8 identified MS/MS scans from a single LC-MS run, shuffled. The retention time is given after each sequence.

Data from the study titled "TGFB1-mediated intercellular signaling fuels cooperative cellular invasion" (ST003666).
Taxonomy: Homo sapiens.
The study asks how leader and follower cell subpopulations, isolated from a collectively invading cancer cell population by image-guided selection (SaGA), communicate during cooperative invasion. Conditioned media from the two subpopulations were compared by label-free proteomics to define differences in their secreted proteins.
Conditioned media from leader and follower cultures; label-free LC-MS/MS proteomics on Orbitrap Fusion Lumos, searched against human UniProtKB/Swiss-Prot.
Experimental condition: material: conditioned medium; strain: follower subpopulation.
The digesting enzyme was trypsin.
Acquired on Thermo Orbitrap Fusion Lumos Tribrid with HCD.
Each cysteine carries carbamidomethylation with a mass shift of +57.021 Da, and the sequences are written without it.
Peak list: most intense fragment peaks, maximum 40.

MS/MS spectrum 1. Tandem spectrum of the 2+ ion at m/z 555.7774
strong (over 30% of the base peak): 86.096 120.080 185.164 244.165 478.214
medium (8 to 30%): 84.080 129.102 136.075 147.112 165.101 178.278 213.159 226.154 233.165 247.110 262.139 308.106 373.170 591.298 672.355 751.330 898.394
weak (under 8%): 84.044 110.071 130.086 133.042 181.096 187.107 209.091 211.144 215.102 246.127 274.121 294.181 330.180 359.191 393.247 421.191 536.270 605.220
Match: VLFCLSEDK, 99%
Marked peaks:
- imm. E-H2O, 84.044
- imm. K-NH3, 84.080
- imm. L/I, 86.096
- imm. F, 120.080
- y1-H2O+, 129.102
- y1-NH3+, 130.086
- imm. C(cam), 133.042
- y1+, 147.112
- a2+, 185.164
- b2+, 213.159
- int. CL-CO, 246.127
- y2+, 262.139
- int. CL, 274.121
- int. FC, 308.106
- y3-H2O+, 373.170
- int. LFC, 421.191
- y4+, 478.214
- y5+, 591.298
- y6+, 751.330
- y7+, 898.394
RT (min): 27.5

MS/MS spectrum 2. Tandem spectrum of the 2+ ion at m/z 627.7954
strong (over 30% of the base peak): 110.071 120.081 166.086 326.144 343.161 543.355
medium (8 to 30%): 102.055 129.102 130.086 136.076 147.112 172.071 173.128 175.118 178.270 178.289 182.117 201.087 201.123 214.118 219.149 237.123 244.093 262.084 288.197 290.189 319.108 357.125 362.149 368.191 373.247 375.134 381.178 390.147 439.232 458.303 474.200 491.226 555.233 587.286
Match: VNEMIIGGGM(ox)AF, 99%
Marked peaks:
- imm. E, 102.055
- imm. F, 120.081
- y1+, 166.086
- int. GGG, 172.071
- b2+, 214.118
- y2+, 237.123
- int. GGM(ox), 262.084
- int. GGGM(ox), 319.108
- b3+, 343.161
- int. NEM-H2O, 357.125
- int. NEM, 375.134
- b4+, 474.200
- y6-CH4SO+, 491.226
- b5+, 587.286
RT (min): 42.4

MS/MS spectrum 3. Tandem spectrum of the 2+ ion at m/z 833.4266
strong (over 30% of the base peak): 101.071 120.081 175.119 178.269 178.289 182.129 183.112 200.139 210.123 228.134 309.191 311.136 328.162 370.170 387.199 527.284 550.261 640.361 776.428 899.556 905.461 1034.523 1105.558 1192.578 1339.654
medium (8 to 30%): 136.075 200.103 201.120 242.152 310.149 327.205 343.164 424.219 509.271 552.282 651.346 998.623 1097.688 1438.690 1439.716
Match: QVVFSAEELIYPDR, 99%
Marked peaks:
- a1+, 101.071
- imm. F, 120.081
- imm. Y, 136.075
- y1+, 175.119
- a2+, 200.139
- b2-H2O+, 210.123
- b2+, 228.134
- b3-H2O+, 309.191
- b3+, 327.205
- y3-NH3+, 370.170
- y3+, 387.199
- y4+, 550.261
- y6+, 776.428
- y7+, 905.461
- y8+, 1034.523
- y9+, 1105.558
- y10+, 1192.578
- y11+, 1339.654
RT (min): 45.7

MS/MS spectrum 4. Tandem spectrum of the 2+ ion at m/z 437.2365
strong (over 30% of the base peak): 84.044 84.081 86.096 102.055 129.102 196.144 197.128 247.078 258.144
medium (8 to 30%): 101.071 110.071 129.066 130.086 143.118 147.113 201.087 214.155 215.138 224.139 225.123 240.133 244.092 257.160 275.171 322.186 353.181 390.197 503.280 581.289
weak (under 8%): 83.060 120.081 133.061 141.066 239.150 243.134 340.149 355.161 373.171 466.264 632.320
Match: QLEIDQK, 99%
Marked peaks:
- imm. E-H2O, 84.044
- imm. K-NH3, 84.081
- imm. L/I, 86.096
- a1+, 101.071
- imm. E, 102.055
- y1-H2O+, 129.102
- y1-NH3+, 130.086
- y1+, 147.113
- a2+, 214.155
- b2-H2O+, 224.139
- b2-NH3+, 225.123
- y2-H2O+, 257.160
- y2-NH3+, 258.144
- y2+, 275.171
- b3-H2O+, 353.181
- y3-NH3+, 373.171
- y3+, 390.197
- b4-H2O+, 466.264
- y4+, 503.280
- b5-H2O+, 581.289
- y5+, 632.320
RT (min): 6.6

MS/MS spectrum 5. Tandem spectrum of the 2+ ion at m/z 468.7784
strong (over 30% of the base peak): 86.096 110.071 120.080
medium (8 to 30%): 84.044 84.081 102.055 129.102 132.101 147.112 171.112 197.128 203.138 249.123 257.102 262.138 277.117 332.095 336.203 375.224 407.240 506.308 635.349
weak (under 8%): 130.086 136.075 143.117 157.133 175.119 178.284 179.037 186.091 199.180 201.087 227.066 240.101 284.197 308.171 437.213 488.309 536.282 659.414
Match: VVHAVEVAL, 99%
Marked peaks:
- imm. E-H2O, 84.044
- imm. L/I, 86.096
- imm. E, 102.055
- imm. H, 110.071
- y1+, 132.101
- y2+, 203.138
- y3-H2O+, 284.197
- int. VHA, 308.171
- b3+, 336.203
- b4+, 407.240
- int. HAVE, 437.213
- b5+, 506.308
- b6+, 635.349
RT (min): 25.0

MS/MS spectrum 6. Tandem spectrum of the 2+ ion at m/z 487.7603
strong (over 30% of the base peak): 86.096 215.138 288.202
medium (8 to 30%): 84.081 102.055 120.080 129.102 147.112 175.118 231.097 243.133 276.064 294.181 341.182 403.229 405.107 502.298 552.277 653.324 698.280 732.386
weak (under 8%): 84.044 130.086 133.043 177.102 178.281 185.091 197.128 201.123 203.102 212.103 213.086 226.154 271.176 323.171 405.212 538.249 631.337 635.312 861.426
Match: LETEVDLR, 99%
Marked peaks:
- imm. E-H2O, 84.044
- imm. L/I, 86.096
- imm. E, 102.055
- y1+, 175.118
- int. ET-CO, 203.102
- int. ET-H2O, 213.086
- a2+, 215.138
- int. ET, 231.097
- b2+, 243.133
- y2-NH3+, 271.176
- y2+, 288.202
- y3+, 403.229
- y4+, 502.298
- y5+, 631.337
- y6+, 732.386
- y7+, 861.426
RT (min): 16.5

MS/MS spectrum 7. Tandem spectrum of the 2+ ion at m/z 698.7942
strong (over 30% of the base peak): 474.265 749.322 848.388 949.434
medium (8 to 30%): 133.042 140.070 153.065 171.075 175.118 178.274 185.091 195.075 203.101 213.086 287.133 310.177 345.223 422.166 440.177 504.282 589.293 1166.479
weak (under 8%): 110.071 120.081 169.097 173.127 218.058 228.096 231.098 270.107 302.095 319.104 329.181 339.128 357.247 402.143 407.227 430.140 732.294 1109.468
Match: ETGCTVCDEGLR, 99%
Marked peaks:
- imm. C(cam), 133.042
- y1+, 175.118
- a2+, 203.101
- b2-H2O+, 213.086
- int. GC, 218.058
- b2+, 231.098
- b3-H2O+, 270.107
- int. DEG, 302.095
- int. TGC, 319.104
- y3+, 345.223
- b4-H2O+, 430.140
- y4+, 474.265
- y5+, 589.293
- y6-NH3+, 732.294
- y6+, 749.322
- y7+, 848.388
- y8+, 949.434
- y9+, 1109.468
- y10+, 1166.479
RT (min): 9.9

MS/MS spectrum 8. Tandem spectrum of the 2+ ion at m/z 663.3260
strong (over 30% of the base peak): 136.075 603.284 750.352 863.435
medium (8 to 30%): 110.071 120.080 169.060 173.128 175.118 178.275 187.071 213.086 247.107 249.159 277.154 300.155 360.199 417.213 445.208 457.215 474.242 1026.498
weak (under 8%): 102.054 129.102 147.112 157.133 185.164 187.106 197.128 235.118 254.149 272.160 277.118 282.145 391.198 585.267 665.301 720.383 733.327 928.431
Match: EGLYLFENGQR, 99%
Marked peaks:
- a1+, 102.054
- imm. F, 120.080
- imm. Y, 136.075
- b2-H2O+, 169.060
- y1+, 175.118
- b2+, 187.071
- int. LY-CO, 249.159
- a3+, 272.160
- int. FE, 277.118
- int. LY, 277.154
- b3-H2O+, 282.145
- b3+, 300.155
- y3+, 360.199
- b4-H2O+, 445.208
- y4-NH3+, 457.215
- y4+, 474.242
- y5-H2O+, 585.267
- y5+, 603.284
- y6-NH3+, 733.327
- y6+, 750.352
- y7+, 863.435
- y8+, 1026.498
RT (min): 31.2